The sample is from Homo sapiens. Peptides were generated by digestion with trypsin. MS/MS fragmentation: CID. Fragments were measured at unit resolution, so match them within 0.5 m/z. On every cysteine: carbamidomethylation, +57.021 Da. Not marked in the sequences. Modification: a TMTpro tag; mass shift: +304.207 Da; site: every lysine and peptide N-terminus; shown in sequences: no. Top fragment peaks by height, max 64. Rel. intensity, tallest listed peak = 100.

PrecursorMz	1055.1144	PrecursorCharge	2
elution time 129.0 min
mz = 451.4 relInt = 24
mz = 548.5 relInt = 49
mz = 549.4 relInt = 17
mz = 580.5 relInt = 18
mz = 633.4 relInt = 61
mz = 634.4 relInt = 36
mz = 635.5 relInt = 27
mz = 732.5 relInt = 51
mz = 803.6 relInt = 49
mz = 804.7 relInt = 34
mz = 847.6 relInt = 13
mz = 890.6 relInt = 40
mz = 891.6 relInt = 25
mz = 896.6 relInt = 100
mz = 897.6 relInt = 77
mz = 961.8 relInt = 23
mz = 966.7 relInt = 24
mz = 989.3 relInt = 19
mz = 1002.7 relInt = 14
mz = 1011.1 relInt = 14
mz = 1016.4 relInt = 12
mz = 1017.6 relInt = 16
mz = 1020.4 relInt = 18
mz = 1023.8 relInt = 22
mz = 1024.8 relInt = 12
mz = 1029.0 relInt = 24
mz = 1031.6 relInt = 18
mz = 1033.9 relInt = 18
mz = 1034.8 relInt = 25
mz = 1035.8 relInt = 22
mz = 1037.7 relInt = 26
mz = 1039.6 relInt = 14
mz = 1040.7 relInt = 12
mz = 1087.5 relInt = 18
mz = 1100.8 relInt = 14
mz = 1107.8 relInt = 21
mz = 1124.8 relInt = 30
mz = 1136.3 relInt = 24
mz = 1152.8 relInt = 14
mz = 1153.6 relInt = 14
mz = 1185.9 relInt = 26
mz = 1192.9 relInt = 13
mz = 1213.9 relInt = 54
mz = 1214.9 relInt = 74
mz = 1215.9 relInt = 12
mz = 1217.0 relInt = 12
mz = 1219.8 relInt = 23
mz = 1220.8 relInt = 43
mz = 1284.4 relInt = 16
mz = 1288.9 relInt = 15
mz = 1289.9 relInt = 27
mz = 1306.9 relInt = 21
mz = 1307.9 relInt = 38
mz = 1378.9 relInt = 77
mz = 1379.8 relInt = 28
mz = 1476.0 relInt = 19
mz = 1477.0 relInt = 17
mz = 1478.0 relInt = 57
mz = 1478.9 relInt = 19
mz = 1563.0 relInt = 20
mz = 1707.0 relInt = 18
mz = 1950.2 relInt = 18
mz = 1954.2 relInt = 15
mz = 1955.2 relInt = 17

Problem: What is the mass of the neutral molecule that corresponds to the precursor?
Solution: 2108.214 Da, the result of (m/z minus 1.00728) times 2.

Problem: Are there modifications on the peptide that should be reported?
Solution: No.

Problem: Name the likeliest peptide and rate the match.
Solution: TLDFDPLLSPASPK
Posterior probability: 99%
Other possibilities: n/a

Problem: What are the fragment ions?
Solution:
- y1, 451.4
- y2, 548.5
- y3, 635.5
- y5, 803.6
- y6, 890.6
- y9, 1213.9
- y11, 1476.0
- b5, 896.6
- b8, 1219.8
- b9, 1306.9
- b9-H2O, 1288.9
- y2 iso1, 549.4
- y6 iso1, 891.6
- y11 iso1, 1477.0

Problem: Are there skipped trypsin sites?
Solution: There are none.

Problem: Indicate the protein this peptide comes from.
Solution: Akirin-2 (AKIRIN2, Q53H80), residues 10 to 23.